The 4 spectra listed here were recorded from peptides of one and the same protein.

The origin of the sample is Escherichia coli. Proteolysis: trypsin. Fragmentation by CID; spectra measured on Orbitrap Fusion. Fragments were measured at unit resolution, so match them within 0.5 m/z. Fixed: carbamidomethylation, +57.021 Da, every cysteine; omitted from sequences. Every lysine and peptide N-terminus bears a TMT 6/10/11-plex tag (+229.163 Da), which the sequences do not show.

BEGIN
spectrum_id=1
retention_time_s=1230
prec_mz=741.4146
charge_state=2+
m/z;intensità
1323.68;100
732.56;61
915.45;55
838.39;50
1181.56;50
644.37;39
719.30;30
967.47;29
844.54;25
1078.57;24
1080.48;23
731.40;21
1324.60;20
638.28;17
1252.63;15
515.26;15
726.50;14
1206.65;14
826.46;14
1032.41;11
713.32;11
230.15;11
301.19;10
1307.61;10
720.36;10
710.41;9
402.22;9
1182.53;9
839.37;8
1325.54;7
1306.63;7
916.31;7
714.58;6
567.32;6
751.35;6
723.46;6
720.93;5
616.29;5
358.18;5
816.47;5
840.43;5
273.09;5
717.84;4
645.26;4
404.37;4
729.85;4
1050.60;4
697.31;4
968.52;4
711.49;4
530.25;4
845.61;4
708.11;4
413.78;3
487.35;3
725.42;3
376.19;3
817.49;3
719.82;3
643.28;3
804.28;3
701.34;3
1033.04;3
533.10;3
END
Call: ATLESIAYQTR (high, 99%)
Labelled peaks: 273.09 = a1; 301.19 = b1; 376.19 = y6 2+; 402.22 = b2; 487.35 = a3; 515.26 = b3; 567.32 = y4; 616.29 = a4; 638.28 = y5; 644.37 = b4; 645.26 = b4 isotope; 713.32 = b5-H2O; 731.40 = b5; 732.56 = prec-H2O 2+; 751.35 = y6; 816.47 = a6; 826.46 = b6-H2O; 838.39 = y7; 839.37 = y7 isotope; 844.54 = b6; 845.61 = b6 isotope; 915.45 = b7; 916.31 = b7 isotope; 967.47 = y8; 968.52 = y8 isotope; 1050.60 = a8; 1078.57 = b8; 1080.48 = y9; 1181.56 = y10; 1182.53 = y10 isotope; 1206.65 = b9; 1307.61 = b10

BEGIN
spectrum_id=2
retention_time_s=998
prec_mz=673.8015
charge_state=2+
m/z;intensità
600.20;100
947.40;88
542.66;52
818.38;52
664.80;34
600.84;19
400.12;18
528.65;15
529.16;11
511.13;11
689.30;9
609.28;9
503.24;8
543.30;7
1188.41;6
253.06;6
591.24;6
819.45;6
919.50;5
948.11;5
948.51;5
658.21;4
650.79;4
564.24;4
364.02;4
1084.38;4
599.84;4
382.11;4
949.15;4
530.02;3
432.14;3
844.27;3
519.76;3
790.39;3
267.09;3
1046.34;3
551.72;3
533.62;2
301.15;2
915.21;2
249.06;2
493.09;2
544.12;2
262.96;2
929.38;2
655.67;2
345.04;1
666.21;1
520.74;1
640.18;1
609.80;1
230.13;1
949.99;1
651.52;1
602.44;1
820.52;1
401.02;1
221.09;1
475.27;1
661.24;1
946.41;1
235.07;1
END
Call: AMAWEEHDE (high, 99%)
Labelled peaks: 301.15 = b1; 382.11 = y3-H2O; 400.12 = y3; 401.02 = y3 isotope; 432.14 = b2; 475.27 = a3; 503.24 = b3; 511.13 = y4-H2O; 529.16 = y4; 530.02 = y4 isotope; 542.66 = b7 2+; 600.20 = b8 2+; 658.21 = y5; 664.80 = prec-H2O 2+; 689.30 = b4; 790.39 = a5; 818.38 = b5; 819.45 = b5 isotope; 844.27 = y6; 915.21 = y7; 919.50 = a6; 929.38 = b6-H2O; 947.40 = b6; 1046.34 = y8; 1084.38 = b7

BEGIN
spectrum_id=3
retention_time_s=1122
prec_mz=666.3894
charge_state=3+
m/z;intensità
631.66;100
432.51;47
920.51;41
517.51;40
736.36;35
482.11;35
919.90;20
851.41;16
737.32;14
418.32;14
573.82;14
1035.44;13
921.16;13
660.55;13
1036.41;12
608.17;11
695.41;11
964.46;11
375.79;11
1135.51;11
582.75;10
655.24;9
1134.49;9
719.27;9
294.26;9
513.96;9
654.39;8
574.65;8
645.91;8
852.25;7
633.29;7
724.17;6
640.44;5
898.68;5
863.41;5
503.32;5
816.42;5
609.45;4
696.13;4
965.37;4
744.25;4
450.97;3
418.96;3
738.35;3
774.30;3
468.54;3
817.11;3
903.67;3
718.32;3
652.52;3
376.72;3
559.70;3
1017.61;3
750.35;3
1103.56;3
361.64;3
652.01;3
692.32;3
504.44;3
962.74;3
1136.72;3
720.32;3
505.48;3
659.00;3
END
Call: KYIVALDQGTTSSR (high, 99%)
Labelled peaks: 294.26 = b1 2+; 375.79 = b2 2+; 432.51 = b3 2+; 517.51 = b5 2+; 573.82 = b6 2+; 608.17 = y6; 631.66 = b7 2+; 660.55 = prec-H2O 3+; 695.41 = b8 2+; 718.32 = y7-H2O; 719.27 = y7-NH3; 720.32 = y7-NH3 isotope; 736.36 = y7; 737.32 = y7 isotope; 851.41 = y8; 852.25 = y8 isotope; 962.74 = b4; 964.46 = y9; 965.37 = y9 isotope; 1035.44 = y10; 1134.49 = y11

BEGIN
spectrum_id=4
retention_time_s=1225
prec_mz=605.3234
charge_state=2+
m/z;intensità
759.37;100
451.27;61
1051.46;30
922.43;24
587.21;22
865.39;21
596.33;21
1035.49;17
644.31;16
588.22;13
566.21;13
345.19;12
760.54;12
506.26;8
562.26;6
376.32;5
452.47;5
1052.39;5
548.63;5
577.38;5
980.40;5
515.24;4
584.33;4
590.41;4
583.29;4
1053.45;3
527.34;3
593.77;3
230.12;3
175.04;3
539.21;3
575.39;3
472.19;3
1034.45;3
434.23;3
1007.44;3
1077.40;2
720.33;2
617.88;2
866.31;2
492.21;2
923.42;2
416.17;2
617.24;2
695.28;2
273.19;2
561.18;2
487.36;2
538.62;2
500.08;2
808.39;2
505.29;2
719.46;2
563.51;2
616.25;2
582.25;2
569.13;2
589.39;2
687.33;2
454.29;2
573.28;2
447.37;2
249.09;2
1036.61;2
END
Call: DGLEDYIR (high, 99%)
Labelled peaks: 175.04 = y1; 345.19 = b1; 434.23 = y3-NH3; 451.27 = y3; 452.47 = y3 isotope; 487.36 = a3; 515.24 = b3; 566.21 = y4; 596.33 = prec-H2O 2+; 644.31 = b4; 695.28 = y5; 759.37 = b5; 760.54 = b5 isotope; 865.39 = y7; 866.31 = y7 isotope; 922.43 = b6; 923.42 = b6 isotope; 1035.49 = b7; 1036.61 = b7 isotope

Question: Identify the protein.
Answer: Glycerol kinase (glpK, P0A6F4).

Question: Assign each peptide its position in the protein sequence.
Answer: KYIVALDQGTTSSR (5-18), DGLEDYIR (119-126), ATLESIAYQTR (380-390), AMAWEEHDE (494-502).

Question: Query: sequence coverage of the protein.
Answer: The covered part amounts to 42 of 502 residues (8%).